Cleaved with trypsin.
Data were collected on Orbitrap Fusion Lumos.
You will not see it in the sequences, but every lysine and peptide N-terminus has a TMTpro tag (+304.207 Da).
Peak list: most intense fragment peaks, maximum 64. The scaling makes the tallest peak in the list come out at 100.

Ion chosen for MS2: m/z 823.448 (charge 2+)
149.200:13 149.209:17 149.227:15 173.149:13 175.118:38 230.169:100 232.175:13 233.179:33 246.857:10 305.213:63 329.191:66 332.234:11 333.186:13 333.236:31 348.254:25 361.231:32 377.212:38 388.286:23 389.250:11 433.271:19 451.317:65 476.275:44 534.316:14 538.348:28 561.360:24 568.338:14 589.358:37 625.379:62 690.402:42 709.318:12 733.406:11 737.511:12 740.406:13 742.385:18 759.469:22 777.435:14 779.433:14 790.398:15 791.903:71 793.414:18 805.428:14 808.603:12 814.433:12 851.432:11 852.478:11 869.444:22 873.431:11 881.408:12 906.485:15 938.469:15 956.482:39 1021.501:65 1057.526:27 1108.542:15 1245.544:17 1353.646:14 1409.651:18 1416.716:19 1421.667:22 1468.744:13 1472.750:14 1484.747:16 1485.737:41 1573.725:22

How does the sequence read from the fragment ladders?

The neutral mass calculated from the precursor m/z 823.448 and charge 2+ is 1644.881 Da.

y series (read from the C-terminus; start 19.018, water plus a proton):
y1 451.317: +432.299 = K(+304.21)
y2 538.348: +87.031 = S
y3 625.379: +87.031 = S
y4 740.406: +115.027 = D
y5 869.444: +129.038 = E
y6 956.482: +87.038 = S
y7 1057.526: +101.044 = T
How far from the last y ion to MH+? 588.36 = a gap, perhaps Q + R, after taking off the terminal +304.21

Reading from the N-terminal end, the b series starts at a proton (1.007):
b2 476.275: +475.268 = a gap, perhaps G + N, after taking off the terminal +304.21
b3 589.358: +113.083 = L/I
b4 690.402: +101.044 = T
b5 777.435: +87.033 = S
b6 906.485: +129.050 = E
b7 1021.501: +115.016 = D
b8 1108.542: +87.041 = S
Subtract the last b ion from the whole peptide (MH+, less water): 519.34 = a gap, perhaps K(+304.21) + S

Putting the steps together: <gap 475.268>LTSEDSSK. This is not a full sequence. Read L as L or I.

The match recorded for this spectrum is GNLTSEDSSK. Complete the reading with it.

475.268 = (tmtpro)-GN (calculated 475.272)
Its calculated mass is 1644.882 Da, and the precursor gives 1644.881.

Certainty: very high, 99%
Annotated peaks:
ion	m/z
cleaved tag	305.213
y1	451.317
b2	476.275
y2	538.348
a3	561.360
b3	589.358
y3	625.379
b4	690.402
y4	740.406
b5	777.435
prec-H2O++	814.433
y5-H2O	851.432
y5	869.444
b6	906.485
y6-H2O	938.469
y6	956.482
b7	1021.501
y7	1057.526
b8	1108.542